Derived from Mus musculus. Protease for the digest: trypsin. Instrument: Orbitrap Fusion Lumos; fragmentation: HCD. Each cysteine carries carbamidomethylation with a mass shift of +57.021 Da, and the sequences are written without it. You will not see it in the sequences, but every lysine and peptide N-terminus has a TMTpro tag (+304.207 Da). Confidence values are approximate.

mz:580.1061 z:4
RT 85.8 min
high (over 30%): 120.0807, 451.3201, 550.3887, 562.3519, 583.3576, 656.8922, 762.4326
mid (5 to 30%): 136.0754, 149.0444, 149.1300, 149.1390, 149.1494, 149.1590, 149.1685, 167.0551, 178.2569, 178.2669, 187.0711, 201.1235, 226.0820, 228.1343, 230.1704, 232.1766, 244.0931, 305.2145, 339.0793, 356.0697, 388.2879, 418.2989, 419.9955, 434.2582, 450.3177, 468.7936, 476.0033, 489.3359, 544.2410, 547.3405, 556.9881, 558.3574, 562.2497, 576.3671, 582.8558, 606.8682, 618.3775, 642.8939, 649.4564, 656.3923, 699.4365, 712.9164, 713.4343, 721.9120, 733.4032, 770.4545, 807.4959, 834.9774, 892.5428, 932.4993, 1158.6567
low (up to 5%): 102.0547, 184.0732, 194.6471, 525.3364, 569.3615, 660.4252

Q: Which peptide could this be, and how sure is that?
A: EIADKFINEVVK
Est. probability: 99%

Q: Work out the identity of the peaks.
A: 102.0547 = imm(E), 120.0807 = imm(F), 187.0711 = int AD, 226.0820 = int NE-H2O, 228.1343 = int IN, 244.0931 = int NE, 305.2145 = tag ion, 434.2582 = b1, 451.3201 = y1, 547.3405 = b2, 550.3887 = y2, 583.3576 = b5^2, 618.3775 = b3, 649.4564 = y3, 656.8922 = b6^2, 713.4343 = b7^2, 733.4032 = b4, 770.4545 = b8^2, 834.9774 = b9^2, 892.5428 = y5

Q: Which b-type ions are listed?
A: b1, b2, b3, b4, b5, b6, b7, b8 and b9.